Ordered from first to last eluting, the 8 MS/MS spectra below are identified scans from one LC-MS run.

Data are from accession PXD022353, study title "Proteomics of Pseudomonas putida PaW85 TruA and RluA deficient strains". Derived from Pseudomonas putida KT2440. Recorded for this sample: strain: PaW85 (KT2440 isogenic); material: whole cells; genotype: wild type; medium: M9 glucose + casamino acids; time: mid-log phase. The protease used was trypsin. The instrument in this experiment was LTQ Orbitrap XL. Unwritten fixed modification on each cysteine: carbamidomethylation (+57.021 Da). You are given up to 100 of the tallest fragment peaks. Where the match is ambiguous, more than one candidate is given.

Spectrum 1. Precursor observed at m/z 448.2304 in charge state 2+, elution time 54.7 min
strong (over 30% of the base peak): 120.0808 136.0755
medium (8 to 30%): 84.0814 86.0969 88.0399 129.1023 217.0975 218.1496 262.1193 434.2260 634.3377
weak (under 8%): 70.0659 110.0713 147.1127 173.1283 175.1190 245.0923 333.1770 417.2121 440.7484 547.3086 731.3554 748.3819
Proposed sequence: FNSLTDAK
Estimated confidence: 0.99
Modified residues: none | Protein match: Polyphosphate kinase (ppk, Q88CG4)
Ion assignments: 120.0808 = Imm-F, 86.0969 = Imm-L/I, 218.1496 = y2, 129.1023 = y1-H2O, 634.3377 = y6, 88.0399 = Imm-D, 84.0814 = Imm-K-NH3, 434.2260 = y4, 262.1193 = b2, 147.1127 = y1, 245.0923 = b2-NH3, 748.3819 = y7, 731.3554 = y7-NH3, 333.1770 = y3, 547.3086 = y5

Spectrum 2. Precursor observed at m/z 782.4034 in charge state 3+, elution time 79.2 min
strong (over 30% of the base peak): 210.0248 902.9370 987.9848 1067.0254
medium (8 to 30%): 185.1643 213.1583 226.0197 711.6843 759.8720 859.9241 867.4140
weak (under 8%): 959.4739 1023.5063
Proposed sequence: VLSAGIATNPNHRPQQDELER
Estimated confidence: 0.90
Modified residues: none | Protein match: Glycosyl transferase (PP_1786, Q88LZ0)
Ion assignments: 1067.0254 = y19(2+), 902.9370 = y15(2+), 987.9848 = y17(2+), 185.1643 = a2, 867.4140 = y14(2+), 711.6843 = y19(3+), 759.8720 = y12(2+), 213.1583 = b2, 1023.5063 = y18(2+), 959.4739 = y16(2+)

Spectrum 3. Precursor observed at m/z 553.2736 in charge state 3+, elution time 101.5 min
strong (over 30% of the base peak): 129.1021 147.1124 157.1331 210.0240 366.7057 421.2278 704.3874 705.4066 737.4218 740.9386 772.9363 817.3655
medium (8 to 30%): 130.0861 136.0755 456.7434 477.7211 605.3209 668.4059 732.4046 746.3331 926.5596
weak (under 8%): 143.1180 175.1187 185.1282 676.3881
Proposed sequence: RWYVVHAYSGYEK
Estimated confidence: 0.90
Modified residues: none | Protein match: Transcription termination/antitermination protein NusG (nusG, Q88QP6)
Ion assignments: 129.1021 = y1-H2O, 704.3874 = b5, 421.2278 = b6(2+), 147.1124 = y1, 817.3655 = y7, 130.0861 = y1-NH3, 136.0755 = Imm-Y, 456.7434 = b7(2+), 477.7211 = y8(2+), 605.3209 = b4, 746.3331 = y6, 676.3881 = a5

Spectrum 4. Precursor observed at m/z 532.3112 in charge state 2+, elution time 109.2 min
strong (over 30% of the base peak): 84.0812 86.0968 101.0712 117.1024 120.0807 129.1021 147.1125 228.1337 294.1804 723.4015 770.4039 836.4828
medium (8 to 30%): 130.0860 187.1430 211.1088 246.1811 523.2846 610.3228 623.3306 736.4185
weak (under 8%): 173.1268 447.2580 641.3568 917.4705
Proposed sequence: VQLLYGGSVK
Estimated confidence: 0.99
Modified residues: none | Protein match: Triosephosphate isomerase (tpiA, Q88DV4)
Ion assignments: 228.1337 = b2, 86.0968 = Imm-L/I, 836.4828 = y8, 147.1125 = y1, 129.1021 = y1-H2O, 723.4015 = y7, 84.0812 = Imm-K-NH3, 101.0712 = Imm-Q, 130.0860 = y1-NH3, 610.3228 = y6, 246.1811 = y2, 211.1088 = b2-NH3, 447.2580 = y5

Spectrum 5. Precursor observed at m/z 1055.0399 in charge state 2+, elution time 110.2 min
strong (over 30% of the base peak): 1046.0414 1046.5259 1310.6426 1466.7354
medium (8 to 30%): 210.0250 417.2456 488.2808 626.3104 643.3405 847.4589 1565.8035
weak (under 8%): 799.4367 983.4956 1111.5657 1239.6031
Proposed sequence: QATDKVGVAQQYNAFAAQAK
Estimated confidence: 0.90
Modified residues: none | Protein match: DUF4197 domain-containing protein (PP_1518, Q88MQ2)
Ion assignments: 1046.5259 = p-NH3(2+), 1466.7354 = y14, 1046.0414 = p-H2O(2+), 1310.6426 = y12, 626.3104 = b6-NH3, 417.2456 = y4, 1565.8035 = y15, 643.3405 = b6, 847.4589 = y16(2+), 488.2808 = y5, 983.4956 = y9, 1239.6031 = y11, 799.4367 = b8, 1111.5657 = y10

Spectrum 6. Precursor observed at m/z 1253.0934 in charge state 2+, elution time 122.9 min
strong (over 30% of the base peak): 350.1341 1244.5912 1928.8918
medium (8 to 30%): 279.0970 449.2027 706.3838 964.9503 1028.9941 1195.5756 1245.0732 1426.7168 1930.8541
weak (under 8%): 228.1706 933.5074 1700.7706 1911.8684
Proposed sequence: DYAVKPMNCPCHVQVFNQGLK
Estimated confidence: 0.90
Modified residues: only the fixed ones | Protein match: Threonine--tRNA ligase (thrS, Q88K27)
Ion assignments: 350.1341 = b3, 1928.8918 = y16, 1244.5912 = p-NH3(2+), 964.9503 = y16(2+), 449.2027 = b4, 279.0970 = b2, 1028.9941 = y17(2+), 1426.7168 = y12, 1195.5756 = y20(2+), 706.3838 = y6, 228.1706 = internal-VK, 1700.7706 = y14, 933.5074 = y8, 1911.8684 = y16-NH3

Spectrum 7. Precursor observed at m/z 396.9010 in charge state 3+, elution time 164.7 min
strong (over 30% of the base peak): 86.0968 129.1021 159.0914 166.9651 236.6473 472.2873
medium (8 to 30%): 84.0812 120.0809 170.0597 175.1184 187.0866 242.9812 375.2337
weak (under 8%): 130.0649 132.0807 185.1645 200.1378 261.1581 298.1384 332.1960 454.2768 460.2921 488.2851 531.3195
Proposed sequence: AKLFAWPSLR
Estimated confidence: 0.99
Modified residues: none | Protein match: UDP-N-acetylmuramoyl-L-alanyl-D-glutamate--2,6-diaminopimelate ligase (murE, Q88N81)
Ion assignments: 472.2873 = y4, 159.0914 = Imm-W, 86.0968 = Imm-L/I, 236.6473 = y4(2+), 375.2337 = y3, 84.0812 = Imm-K-NH3, 120.0809 = Imm-F, 175.1184 = y1, 200.1378 = b2, 454.2768 = y4-H2O, 332.1960 = internal-LFA, 460.2921 = b4, 261.1581 = internal-LF

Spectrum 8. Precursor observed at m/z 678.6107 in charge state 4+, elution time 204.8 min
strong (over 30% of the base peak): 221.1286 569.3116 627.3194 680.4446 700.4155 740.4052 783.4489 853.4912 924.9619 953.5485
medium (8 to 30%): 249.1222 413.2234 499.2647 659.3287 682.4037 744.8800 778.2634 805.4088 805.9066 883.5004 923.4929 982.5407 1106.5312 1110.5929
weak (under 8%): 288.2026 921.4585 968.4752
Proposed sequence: RNLDQLIEQINNSGYGLTLGVHTR
Estimated confidence: 0.99
Modified residues: none | Protein match: Bifunctional protein PutA (putA, Q88D80)
Ion assignments: 740.4052 = b6, 627.3194 = b5, 569.3116 = y5, 853.4912 = b7, 953.5485 = y9, 783.4489 = y7, 1110.5929 = b9, 413.2234 = y3, 682.4037 = y6, 744.8800 = y14(2+), 499.2647 = b4, 982.5407 = b8, 921.4585 = y17-NH3(2+)